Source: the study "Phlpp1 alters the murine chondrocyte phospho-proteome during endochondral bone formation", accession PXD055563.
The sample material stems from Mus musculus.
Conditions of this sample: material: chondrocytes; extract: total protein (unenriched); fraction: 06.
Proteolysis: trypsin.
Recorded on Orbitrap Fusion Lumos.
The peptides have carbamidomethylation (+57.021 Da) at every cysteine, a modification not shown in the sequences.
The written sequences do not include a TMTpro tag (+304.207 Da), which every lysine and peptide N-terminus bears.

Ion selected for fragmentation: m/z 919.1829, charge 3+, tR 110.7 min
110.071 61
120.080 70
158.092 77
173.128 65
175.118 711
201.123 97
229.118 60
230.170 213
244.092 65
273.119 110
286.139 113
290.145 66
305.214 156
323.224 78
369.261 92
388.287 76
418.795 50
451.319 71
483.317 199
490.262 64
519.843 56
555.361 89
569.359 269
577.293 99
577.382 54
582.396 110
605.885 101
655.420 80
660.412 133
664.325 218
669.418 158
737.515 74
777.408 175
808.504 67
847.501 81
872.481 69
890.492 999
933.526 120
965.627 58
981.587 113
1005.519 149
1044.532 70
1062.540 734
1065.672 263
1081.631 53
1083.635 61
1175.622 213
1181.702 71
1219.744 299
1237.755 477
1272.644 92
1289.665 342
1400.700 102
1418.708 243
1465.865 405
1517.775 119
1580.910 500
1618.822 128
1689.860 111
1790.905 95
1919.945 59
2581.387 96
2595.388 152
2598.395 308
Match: KVETATVENIGDLLSSSIDR - high
Elemental formula: C106[13C]14H205N27[15N]4O41; Calculated mass: 2754.5260 Da; Protein: Isoform 2 of Inhibitor of nuclear factor kappa-B kinase-interacting protein (Ikbip, Q9DBZ1-2); Residues: 202-221; Stretches of unproven order: S17-I18
Marked peaks: 158.092 [y1-NH3], 173.128 [internal-TV-CO], 175.118 [y1], 201.123 [internal-TV], 229.118 [internal-VE], 244.092 [internal-EN], 273.119 [y2-NH3], 286.139 [internal-IGD], 290.145 [y2], 305.214 [tag ion], 369.261 [b1++], 418.795 [b2++], 483.317 [b3++], 490.262 [y4], 569.359 [b5++], 577.293 [y5], 660.412 [b7-H2O++], 664.325 [y6], 669.418 [b7++], 737.515 [b1], 777.408 [y7], 847.501 [b10++], 872.481 [y8-H2O], 890.492 [y8], 933.526 [b12++], 965.627 [b3], 1005.519 [y9], 1044.532 [y10-H2O], 1062.540 [y10], 1175.622 [y11], 1272.644 [y12-NH3], 1289.665 [y12], 1400.700 [y13-H2O], 1418.708 [y13], 1517.775 [y14], 1580.910 [b9], 1618.822 [y15], 1689.860 [y16], 1790.905 [y17], 1919.945 [y18]